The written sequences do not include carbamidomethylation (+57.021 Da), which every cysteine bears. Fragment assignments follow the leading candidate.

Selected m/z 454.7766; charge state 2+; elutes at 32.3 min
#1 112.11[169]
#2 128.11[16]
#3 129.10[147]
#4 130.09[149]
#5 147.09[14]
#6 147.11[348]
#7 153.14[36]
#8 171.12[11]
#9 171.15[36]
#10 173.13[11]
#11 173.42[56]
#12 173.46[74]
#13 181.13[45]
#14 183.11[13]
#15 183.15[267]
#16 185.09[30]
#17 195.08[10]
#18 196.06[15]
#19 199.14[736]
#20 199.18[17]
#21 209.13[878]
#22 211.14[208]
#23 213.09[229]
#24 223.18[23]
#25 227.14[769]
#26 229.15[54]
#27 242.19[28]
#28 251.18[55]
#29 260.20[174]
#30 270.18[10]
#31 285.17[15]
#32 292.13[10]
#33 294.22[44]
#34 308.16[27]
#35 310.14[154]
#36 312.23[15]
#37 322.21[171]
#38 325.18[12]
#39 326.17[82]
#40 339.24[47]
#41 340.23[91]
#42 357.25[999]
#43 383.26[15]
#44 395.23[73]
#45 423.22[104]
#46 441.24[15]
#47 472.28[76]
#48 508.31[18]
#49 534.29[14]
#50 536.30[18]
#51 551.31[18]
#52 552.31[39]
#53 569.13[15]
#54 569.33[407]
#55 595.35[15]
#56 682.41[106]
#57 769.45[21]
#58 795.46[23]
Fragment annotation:
- 112.11: a1
- 129.10: y1-H2O
- 130.09: y1-NH3
- 147.11: y1
- 183.15: internal-IP-CO
- 185.09: internal-PD-CO
- 199.14: a2
- 209.13: b2-H2O
- 211.14: internal-IP
- 213.09: internal-PD
- 227.14: b2
- 242.19: y2-H2O
- 260.20: y2
- 285.17: y5(2+)
- 310.14: internal-PDP
- 312.23: a3
- 322.21: b3-H2O
- 326.17: internal-IPD
- 339.24: y3-H2O
- 340.23: b3
- 357.25: y3
- 423.22: internal-IPDP
- 472.28: y4
- 534.29: b5-H2O
- 551.31: y5-H2O
- 552.31: b5
- 569.33: y5
- 682.41: y6
- 769.45: y7
Best hit: (+26.02)-ISIPDPLK (prob. 0.90)
Modifications: an acetaldehyde adduct on the N-terminus
Monoisotopic mass: 907.5379 Da
Precursor error: +0.9 ppm
Bonds covered: 7 of 7
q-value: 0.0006
Taxon: Fusobacterium nucleatum
Measured neutral mass: 907.539 Da
Residues whose order the peaks leave open: none

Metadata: The biological source of the sample is Fusobacterium nucleatum subsp. nucleatum ATCC 23726. The proteins underwent trypsin digestion. Precursors were fragmented using HCD; instrument: Orbitrap Fusion.